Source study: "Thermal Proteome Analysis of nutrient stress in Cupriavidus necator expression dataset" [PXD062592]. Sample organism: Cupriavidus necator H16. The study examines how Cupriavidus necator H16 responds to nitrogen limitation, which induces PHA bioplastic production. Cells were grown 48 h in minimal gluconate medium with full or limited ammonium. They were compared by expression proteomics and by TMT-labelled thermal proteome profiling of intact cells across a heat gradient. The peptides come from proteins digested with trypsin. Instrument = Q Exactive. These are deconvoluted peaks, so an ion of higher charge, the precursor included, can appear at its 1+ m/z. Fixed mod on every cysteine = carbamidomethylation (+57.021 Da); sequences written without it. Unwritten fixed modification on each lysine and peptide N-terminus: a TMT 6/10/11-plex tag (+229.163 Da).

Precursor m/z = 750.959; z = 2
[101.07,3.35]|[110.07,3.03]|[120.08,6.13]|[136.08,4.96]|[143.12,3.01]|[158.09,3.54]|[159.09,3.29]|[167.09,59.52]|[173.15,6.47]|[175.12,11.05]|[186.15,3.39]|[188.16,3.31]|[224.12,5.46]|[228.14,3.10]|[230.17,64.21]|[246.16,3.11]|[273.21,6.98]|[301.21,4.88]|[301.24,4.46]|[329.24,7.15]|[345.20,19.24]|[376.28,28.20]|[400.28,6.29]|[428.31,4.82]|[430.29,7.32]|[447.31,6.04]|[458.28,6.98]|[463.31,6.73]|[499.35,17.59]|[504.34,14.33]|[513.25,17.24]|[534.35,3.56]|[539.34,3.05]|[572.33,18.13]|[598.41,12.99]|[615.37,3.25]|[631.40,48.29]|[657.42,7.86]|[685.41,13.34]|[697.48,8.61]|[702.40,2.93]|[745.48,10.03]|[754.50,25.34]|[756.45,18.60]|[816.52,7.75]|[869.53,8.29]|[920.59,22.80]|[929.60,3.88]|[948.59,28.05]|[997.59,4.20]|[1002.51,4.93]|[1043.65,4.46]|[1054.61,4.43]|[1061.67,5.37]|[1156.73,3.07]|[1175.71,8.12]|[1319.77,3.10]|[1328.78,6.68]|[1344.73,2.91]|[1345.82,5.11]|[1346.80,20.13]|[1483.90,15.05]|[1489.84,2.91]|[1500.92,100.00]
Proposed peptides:
1) DLNLALQGAK: very strong
Mods: only the fixed ones; Molecular formula: C61[13C]8H119N15[15N]2O19; Intensity explained: 46%; Bonds covered: 9 of 9; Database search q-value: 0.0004; Neutral mass: 1499.903 Da; Residues the ladder does not order: none
Explained peaks: 376.28 is y1; 447.31 is y2; 504.34 is y3; 745.48 is y5; 816.52 is y6; 929.60 is y7; 1043.65 is y8; 1156.73 is y9; 345.20 is b1; 458.28 is b2; 572.33 is b3; 685.41 is b4; 756.45 is b5; 869.53 is b6; 997.59 is b7; 1054.61 is b8; 615.37 is y4-NH3; 430.29 is a2; 657.42 is a4; 1500.92 is precursor; 101.07 is imm(Q); 230.17 is whole tag